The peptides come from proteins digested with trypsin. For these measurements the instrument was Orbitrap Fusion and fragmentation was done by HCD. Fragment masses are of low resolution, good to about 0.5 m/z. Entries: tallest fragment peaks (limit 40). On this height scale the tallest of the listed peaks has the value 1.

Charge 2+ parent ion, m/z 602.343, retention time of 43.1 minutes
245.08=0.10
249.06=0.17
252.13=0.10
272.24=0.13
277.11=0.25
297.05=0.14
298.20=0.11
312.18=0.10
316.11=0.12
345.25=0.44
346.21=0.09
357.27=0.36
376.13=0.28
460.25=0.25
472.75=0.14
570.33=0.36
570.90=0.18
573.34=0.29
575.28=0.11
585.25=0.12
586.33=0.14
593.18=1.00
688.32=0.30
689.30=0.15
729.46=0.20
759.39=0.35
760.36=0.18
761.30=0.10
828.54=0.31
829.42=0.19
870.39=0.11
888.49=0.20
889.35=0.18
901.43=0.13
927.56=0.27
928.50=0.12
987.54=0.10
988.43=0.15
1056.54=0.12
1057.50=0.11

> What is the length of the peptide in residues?
10 residues.

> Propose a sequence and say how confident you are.
1. M(+15.99)EVVKPFPLK, probability 99%

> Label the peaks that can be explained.
* 593.18 = precursor-H2O++
* 357.27 = y3+
* 828.54 = y7+
* 376.13 = b3+
* 927.56 = y8+
* 277.11 = b2+
* 729.46 = y6+
* 249.06 = a2+
* 586.33 = b5-NH3+
* 472.75 = b8++
* 1056.54 = y9+
* 928.50 = y8+ isotope
* 585.25 = b5-H2O+
* 575.28 = a5+

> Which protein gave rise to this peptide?
Leucine--tRNA ligase, cytoplasmic (At1g09620, F4I116), residues 273 to 282; it is shared, with other genes numbering 6.